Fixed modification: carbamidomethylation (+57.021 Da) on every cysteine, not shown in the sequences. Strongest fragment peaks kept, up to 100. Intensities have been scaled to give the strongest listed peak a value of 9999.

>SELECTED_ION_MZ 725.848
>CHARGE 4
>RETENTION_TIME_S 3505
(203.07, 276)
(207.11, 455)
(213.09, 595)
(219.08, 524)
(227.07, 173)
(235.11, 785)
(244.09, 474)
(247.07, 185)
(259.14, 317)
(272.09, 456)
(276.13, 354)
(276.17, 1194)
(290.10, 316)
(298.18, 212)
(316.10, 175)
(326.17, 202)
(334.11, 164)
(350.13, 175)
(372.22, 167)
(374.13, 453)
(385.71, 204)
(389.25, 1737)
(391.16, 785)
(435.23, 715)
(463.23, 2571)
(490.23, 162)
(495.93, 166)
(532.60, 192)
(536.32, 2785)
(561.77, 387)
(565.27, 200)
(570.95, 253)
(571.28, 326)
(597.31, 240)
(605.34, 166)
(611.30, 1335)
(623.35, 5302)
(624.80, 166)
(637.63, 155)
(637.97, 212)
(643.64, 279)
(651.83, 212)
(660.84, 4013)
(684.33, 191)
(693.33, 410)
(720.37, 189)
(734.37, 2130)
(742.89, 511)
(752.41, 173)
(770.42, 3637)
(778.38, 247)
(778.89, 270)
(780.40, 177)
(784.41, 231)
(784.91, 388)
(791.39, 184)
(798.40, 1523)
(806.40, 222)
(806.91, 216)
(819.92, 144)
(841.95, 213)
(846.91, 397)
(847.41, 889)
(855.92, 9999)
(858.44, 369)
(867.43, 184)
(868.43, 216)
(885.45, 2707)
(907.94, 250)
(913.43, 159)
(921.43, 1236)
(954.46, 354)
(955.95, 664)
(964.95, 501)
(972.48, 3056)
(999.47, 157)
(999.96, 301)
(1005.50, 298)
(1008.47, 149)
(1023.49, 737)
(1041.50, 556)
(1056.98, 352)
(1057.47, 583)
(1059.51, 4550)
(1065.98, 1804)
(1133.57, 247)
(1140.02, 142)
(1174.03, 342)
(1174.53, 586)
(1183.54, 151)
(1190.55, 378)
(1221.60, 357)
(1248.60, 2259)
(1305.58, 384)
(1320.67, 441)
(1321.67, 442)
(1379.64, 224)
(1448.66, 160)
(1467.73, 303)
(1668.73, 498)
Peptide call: (+26)-EGIHPNYREVVFQDMSSDFSFITR
Confidence: 80%
Lower-ranked matches: none found
Precursor neutral mass: 2899.363 Da
Interpreted peaks: [(276.17, "y2+"), (389.25, "y3+"), (536.32, "y4+"), (623.35, "y5+"), (770.42, "y6+"), (385.71, "y6++"), (885.45, "y7+"), (972.48, "y8+"), (1059.51, "y9+"), (1190.55, "y10+"), (1305.58, "y11+"), (213.09, "b2+"), (326.17, "b3+"), (463.23, "b4+"), (561.77, "b9++"), (1221.60, "b10+"), (611.30, "b10++"), (1320.67, "b11+"), (660.84, "b11++"), (1467.73, "b12+"), (734.37, "b12++"), (798.40, "b13++"), (532.60, "b13+++"), (855.92, "b14++"), (570.95, "b14+++"), (921.43, "b15++"), (964.95, "b16++"), (643.64, "b16+++"), (1008.47, "b17++"), (1065.98, "b18++"), (259.14, "y2-NH3+"), (372.22, "y3-NH3+"), (605.34, "y5-H2O+"), (752.41, "y6-H2O+"), (867.43, "y7-H2O+"), (1041.50, "y9-H2O+"), (1023.49, "y17-H2O++"), (651.83, "b11-H2O++"), (846.91, "b14-H2O++"), (847.41, "b14-NH3++"), (955.95, "b16-H2O++"), (999.47, "b17-H2O++"), (1056.98, "b18-H2O++"), (1057.47, "b18-NH3++"), (1174.03, "b20-H2O++"), (298.18, "a3+"), (435.23, "a4+"), (203.07, "internal-SD"), (207.11, "internal-FS-CO"), (219.08, "internal-MS"), (235.11, "internal-FS"), (244.09, "internal-QD"), (247.07, "internal-DM"), (272.09, "internal-SSD-H2O"), (276.13, "internal-FQ"), (290.10, "internal-SSD"), (316.10, "internal-DMS-H2O"), (334.11, "internal-DMS"), (350.13, "internal-SDF"), (391.16, "internal-FQD"), (490.23, "internal-VFQD"), (571.28, "b14+++ M+1"), (999.96, "b17-H2O++ M+1"), (1174.53, "b20-H2O++ M+1"), (1321.67, "b11+ M+1")]

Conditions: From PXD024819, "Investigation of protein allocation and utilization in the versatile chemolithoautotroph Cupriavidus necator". The specimen is from Cupriavidus necator H16. Conditions of this sample: strain: H16 (DSM 428); genome: GCA_000009285.2; material: whole cells; setting: chemostat steady state; medium: minimal medium, ammonium limitation (fructose carbon source); dilution rate: 0.20 per hour. The digestion used trypsin. Instrument used: Q Exactive HF. Fragmentation used: HCD.